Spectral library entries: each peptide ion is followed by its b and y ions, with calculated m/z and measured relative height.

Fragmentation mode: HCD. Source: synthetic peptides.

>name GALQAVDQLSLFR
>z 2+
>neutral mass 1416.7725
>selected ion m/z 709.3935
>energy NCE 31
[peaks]
129.066  0.09 <b2>
175.119  0.41 <y1>
242.150  1.00 <b3>
322.187  0.24 <y2>
370.208  0.14 <b4>
435.271  0.14 <y3>
441.246  0.21 <b5>
522.303  0.43 <y4>
524.793  0.01 <y9^2>
635.388  0.28 <y5>
655.341  0.07 <b7>
763.446  0.38 <y6>
783.400  0.01 <b8>
878.473  0.54 <y7>
896.484  0.01 <b9>
977.541  0.48 <y8>
983.516  0.01 <b10>
1048.579  0.57 <y9>
1096.600  0.01 <b11>
1176.637  0.10 <y10>

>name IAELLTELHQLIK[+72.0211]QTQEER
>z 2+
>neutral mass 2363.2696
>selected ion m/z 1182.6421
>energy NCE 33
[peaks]
175.119  0.29 <y1>
185.128  0.26 <b2>
304.162  0.15 <y2>
314.171  0.75 <b3>
427.255  0.39 <b4>
540.339  0.07 <b5>
662.310  0.17 <y5>
741.389  0.17 <y11^2>
770.429  0.14 <b7>
790.369  0.31 <y6>
912.976  0.11 <y14^2>
969.518  0.12 <y15^2>
990.485  0.43 <y7>
1020.572  0.14 <b9>
1026.060  0.10 <y16^2>
1103.569  0.44 <y8>
1148.631  0.22 <b10>
1216.653  0.55 <y9>
1261.715  0.15 <b11>
1344.712  0.72 <y10>
1374.799  0.36 <b12>
1481.771  1.00 <y11>
1594.855  0.37 <y12>
1723.897  0.22 <y13>
1824.945  0.26 <y14>
1938.029  0.11 <y15>

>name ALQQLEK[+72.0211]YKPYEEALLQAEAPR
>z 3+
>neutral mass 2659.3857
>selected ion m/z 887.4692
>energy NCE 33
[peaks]
175.119  0.29 <y1>
185.128  0.26 <b2>
272.172  0.26 <y2>
313.187  0.24 <b3>
343.209  0.49 <y3>
441.246  0.18 <b4>
472.251  0.22 <y4>
543.289  0.61 <y5>
554.330  0.13 <b5>
671.347  0.80 <y6>
683.372  0.22 <b6>
743.880  0.04 <y13^2>
784.431  0.82 <y7>
807.928  0.17 <y14^2>
882.446  0.04 <b14^2>
883.488  0.13 <b7>
897.515  0.36 <y8>
968.552  0.29 <y9>
989.518  0.06 <y16^2>
1046.552  0.11 <b8>
1054.039  0.14 <y17^2>
1097.595  0.28 <y10>
1110.581  0.11 <y18^2>
1174.610  0.06 <y19^2>
1174.647  0.06 <b9>
1226.638  0.19 <y11>
1238.640  0.07 <y20^2>
1389.701  0.16 <y12>
1486.754  1.00 <y13>
1614.849  0.11 <y14>

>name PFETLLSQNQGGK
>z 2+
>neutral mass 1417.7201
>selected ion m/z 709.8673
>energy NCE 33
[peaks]
147.113  0.45 <y1>
204.134  0.07 <y2>
245.128  0.85 <b2>
261.156  0.20 <y3>
374.171  0.64 <b3>
389.214  0.16 <y4>
475.219  0.34 <b4>
503.257  0.32 <y5>
588.303  0.13 <b5>
631.316  0.15 <y6>
701.387  0.05 <b6>
718.348  1.00 <y7>
831.432  0.95 <y8>
944.516  0.44 <y9>
1045.564  0.60 <y10>
1174.606  0.70 <y11>
1272.622  0.10 <b12>
1321.675  0.30 <y12>

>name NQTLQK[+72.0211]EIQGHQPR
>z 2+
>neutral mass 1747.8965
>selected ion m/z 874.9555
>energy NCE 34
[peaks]
175.119  0.38 <y1>
243.109  1.00 <b2>
272.172  0.81 <y2>
344.156  0.37 <b3>
400.230  0.30 <y3>
418.230  0.10 <y7^2>
457.241  0.07 <b4>
537.289  0.22 <y4>
585.299  0.09 <b5>
594.311  0.51 <y5>
722.369  0.41 <y6>
835.453  0.29 <y7>
914.458  0.24 <b7>
964.496  0.67 <y8>
1164.612  0.42 <y9>
1292.671  0.23 <y10>
1349.681  0.65 <b11>
1405.755  0.10 <y11>

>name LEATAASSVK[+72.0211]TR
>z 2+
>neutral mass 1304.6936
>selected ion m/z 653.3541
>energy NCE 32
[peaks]
175.119  0.09 <y1>
243.134  1.00 <b2>
276.167  0.10 <y2>
314.171  0.29 <b3>
375.211  0.02 <y6^2>
410.730  0.01 <y7^2>
415.219  0.09 <b4>
476.283  0.14 <y3>
486.256  0.05 <b5>
532.291  0.01 <y10^2>
557.293  0.02 <b6>
566.298  0.01 <b11^2>
575.351  0.13 <y4>
662.383  0.33 <y5>
749.415  0.83 <y6>
820.452  0.92 <y7>
891.489  0.62 <y8>
992.537  0.40 <y9>
1030.542  0.01 <b10>
1063.574  0.53 <y10>
1192.617  0.06 <y11>

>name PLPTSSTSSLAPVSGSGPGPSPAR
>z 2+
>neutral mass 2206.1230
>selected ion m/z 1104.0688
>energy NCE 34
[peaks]
175.119  0.06 <y1>
211.144  0.09 <b2>
343.209  0.04 <y3>
409.245  0.03 <b4>
496.277  0.03 <b5>
527.294  0.02 <y5>
583.302  0.03 <y13^2>
583.309  0.03 <b6>
584.315  0.02 <y6>
681.368  0.05 <y7>
738.389  0.04 <y8>
825.421  0.03 <y9>
858.420  0.02 <b9>
882.443  0.07 <y10>
969.475  0.13 <y11>
999.000  0.03 <y22^2>
1068.543  0.03 <y12>
1165.596  1.00 <y13>
1236.633  0.44 <y14>
1349.717  0.13 <y15>
1436.749  0.14 <y16>
1523.781  0.15 <y17>
1624.829  0.06 <y18>
1711.861  0.05 <y19>
1798.893  0.05 <y20>
1899.941  0.02 <y21>
1996.993  0.02 <y22>

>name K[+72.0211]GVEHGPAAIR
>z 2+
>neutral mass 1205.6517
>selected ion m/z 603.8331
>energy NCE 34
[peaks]
175.119  0.36 <y1>
258.145  0.28 <b2>
288.203  0.06 <y2>
357.213  0.47 <b3>
359.240  0.06 <y3>
361.209  0.22 <y7^2>
425.730  0.08 <y8^2>
475.264  0.14 <y9^2>
486.256  0.14 <b4>
503.775  0.26 <y10^2>
527.330  0.39 <y5>
584.352  1.00 <y6>
623.315  0.21 <b5>
680.336  0.14 <b6>
721.410  0.75 <y7>
848.426  0.04 <b8>
850.453  0.41 <y8>
919.463  0.10 <b9>
949.521  0.10 <y9>
1006.543  0.19 <y10>
1032.547  0.09 <b10>

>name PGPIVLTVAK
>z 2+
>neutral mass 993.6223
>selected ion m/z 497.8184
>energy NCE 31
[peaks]
147.113  1.00 <y1>
155.081  0.49 <b2>
218.150  0.15 <y2>
252.134  0.04 <b3>
266.179  0.01 <y5^2>
315.713  0.03 <y6^2>
317.218  0.09 <y3>
365.218  0.14 <b4>
418.266  0.20 <y4>
420.781  0.80 <y8^2>
449.292  0.02 <y9^2>
464.287  0.25 <b5>
531.350  0.30 <y5>
577.371  0.02 <b6>
630.419  0.63 <y6>
678.419  0.02 <b7>
743.503  0.20 <y7>
777.487  0.02 <b8>
840.555  0.27 <y8>
897.577  0.54 <y9>

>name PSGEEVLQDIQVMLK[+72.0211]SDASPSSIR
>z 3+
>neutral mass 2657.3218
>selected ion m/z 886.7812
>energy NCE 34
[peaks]
175.119  0.18 <y1>
185.092  0.02 <b2>
242.114  0.02 <b3>
288.203  0.05 <y2>
371.156  0.12 <b4>
375.235  0.04 <y3>
462.267  0.02 <y4>
500.199  0.16 <b5>
559.320  0.55 <y5>
599.267  0.38 <b6>
646.352  0.37 <y6>
712.351  0.23 <b7>
717.389  0.46 <y7>
832.416  0.37 <y8>
840.410  0.16 <b8>
919.448  1.00 <y9>
955.437  0.47 <b9>
1068.521  0.18 <b10>
1119.564  0.50 <y10>
1196.579  0.25 <b11>
1232.648  0.31 <y11>
1295.648  0.19 <b12>
1363.689  0.21 <y12>
1426.688  0.07 <b13>
1462.757  0.05 <y13>
1539.772  0.05 <b14>
1590.816  0.02 <y14>

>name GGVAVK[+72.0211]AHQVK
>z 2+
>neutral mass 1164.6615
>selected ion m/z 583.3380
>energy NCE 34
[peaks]
147.113  0.39 <y1>
214.119  0.78 <b3>
246.181  0.17 <y2>
285.156  0.67 <b4>
374.240  0.11 <y3>
384.224  0.11 <b5>
391.730  0.20 <y6^2>
441.264  0.17 <y7^2>
476.782  0.29 <y8^2>
511.299  0.45 <y4>
526.317  0.08 <y9^2>
582.336  0.47 <y5>
782.452  1.00 <y6>
881.520  0.57 <y7>
952.557  0.64 <y8>
1019.563  0.09 <b10>

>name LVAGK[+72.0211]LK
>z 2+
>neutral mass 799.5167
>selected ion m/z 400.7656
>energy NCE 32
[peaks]
147.113  0.02 <y1>
213.160  0.26 <b2>
260.197  0.08 <y2>
284.197  0.02 <b3>
294.689  0.01 <y5^2>
341.218  0.01 <b4>
344.224  0.01 <y6^2>
460.313  0.04 <y3>
517.334  0.14 <y4>
541.334  0.01 <b5>
588.372  1.00 <y5>
654.419  0.01 <b6>
687.440  0.18 <y6>